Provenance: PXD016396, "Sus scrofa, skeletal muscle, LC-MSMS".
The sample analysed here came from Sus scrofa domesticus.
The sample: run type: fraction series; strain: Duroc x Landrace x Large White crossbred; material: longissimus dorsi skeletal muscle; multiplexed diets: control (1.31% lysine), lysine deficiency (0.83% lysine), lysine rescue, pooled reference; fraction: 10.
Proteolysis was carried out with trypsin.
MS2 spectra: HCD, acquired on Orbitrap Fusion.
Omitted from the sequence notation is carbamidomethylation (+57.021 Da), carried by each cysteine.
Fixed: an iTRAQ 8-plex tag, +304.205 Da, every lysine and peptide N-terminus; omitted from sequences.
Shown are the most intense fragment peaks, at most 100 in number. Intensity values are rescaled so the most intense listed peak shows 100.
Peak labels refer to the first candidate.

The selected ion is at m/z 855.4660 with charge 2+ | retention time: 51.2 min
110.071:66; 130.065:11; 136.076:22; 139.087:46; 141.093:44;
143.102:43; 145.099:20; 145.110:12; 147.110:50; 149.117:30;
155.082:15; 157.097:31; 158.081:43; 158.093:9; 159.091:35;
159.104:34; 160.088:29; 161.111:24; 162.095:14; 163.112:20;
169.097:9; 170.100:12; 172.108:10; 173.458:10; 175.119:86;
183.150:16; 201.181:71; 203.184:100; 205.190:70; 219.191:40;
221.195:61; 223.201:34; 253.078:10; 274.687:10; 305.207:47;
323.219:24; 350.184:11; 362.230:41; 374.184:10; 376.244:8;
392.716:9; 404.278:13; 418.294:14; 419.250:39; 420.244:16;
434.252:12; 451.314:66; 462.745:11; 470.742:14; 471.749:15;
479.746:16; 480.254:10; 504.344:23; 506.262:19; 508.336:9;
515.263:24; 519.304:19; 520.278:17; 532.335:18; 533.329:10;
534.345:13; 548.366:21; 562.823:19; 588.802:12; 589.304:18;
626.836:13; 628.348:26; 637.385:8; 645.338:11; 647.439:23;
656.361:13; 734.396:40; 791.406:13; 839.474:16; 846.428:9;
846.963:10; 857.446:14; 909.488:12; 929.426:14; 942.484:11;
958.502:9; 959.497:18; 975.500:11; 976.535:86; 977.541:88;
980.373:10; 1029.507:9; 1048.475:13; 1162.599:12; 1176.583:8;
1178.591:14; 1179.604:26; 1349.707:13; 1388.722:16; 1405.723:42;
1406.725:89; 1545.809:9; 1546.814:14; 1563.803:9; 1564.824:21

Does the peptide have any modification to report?
Nope.

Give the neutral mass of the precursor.
A neutral mass of 1708.917 Da follows from (m/z − 1.00728) × 2.

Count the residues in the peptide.
Residues: 13.

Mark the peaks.
110.07,immonium H
158.09,y1-NH3
175.12,y1
362.23,b1
419.25,b2
420.24,y7²⁺
470.74,b7-H2O²⁺
479.75,b7²⁺
480.25,y8-NH3²⁺
504.34,a3
506.26,b8-H2O²⁺
515.26,b8²⁺
532.34,b3
534.35,y4
588.80,b9²⁺
589.30,b9²⁺ M+1
645.34,b10²⁺
734.40,b5
839.47,y7
846.96,p-NH3²⁺
958.50,b7
959.50,y8-NH3
976.54,y8
977.54,y8 M+1
1029.51,b8
1176.58,b9
1178.59,y10

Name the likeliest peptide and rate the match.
{"GGISDHSAFLFVR": "confident, 99%"}

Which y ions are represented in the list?
y1, y4, y7, y8 and y10.

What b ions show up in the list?
b1, b2, b3, b5, b7, b8, b9 and b10.